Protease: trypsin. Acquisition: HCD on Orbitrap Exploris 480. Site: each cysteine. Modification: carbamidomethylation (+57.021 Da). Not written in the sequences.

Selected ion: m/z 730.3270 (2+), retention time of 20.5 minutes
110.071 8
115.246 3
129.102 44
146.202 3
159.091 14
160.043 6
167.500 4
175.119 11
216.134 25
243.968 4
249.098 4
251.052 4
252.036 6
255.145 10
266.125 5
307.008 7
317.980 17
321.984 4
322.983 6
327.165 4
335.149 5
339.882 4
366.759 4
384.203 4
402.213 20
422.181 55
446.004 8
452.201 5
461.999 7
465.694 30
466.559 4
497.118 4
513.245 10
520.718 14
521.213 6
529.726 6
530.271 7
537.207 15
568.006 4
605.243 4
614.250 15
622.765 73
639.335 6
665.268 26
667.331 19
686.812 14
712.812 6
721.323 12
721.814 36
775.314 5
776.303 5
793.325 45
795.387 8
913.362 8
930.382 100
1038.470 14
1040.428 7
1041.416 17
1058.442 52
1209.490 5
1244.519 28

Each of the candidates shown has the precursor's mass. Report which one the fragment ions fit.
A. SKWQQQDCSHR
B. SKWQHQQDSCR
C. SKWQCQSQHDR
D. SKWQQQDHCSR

B fits best. For the b and y ions, the match counts are 11 for A, 19 for B, 11 for C and 13 for D.

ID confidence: high, 99%
Explained peaks: 110.071 immonium H | 159.091 immonium W | 175.119 y1+ | 216.134 b2+ | 266.125 QH internal | 335.149 y2+ | 384.203 b3-H2O+ | 402.213 b3+ | 422.181 y3+ | 452.201 WQH internal | 465.694 y7++ | 513.245 b4-NH3+ | 520.718 y8-H2O++ | 521.213 y8-NH3++ | 529.726 y8++ | 530.271 b4+ | 537.207 y4+ | 614.250 y9-NH3++ | 622.765 y9++ | 639.335 a5+ | 665.268 y5+ | 667.331 b5+ | 686.812 y10++ | 721.323 precursor-H2O++ | 721.814 precursor-NH3++ | 775.314 y6-H2O+ | 776.303 y6-NH3+ | 793.325 y6+ | 795.387 b6+ | 913.362 y7-NH3+ | 930.382 y7+ | 1038.470 b8+ | 1040.428 y8-H2O+ | 1041.416 y8-NH3+ | 1058.442 y8+ | 1244.519 y9+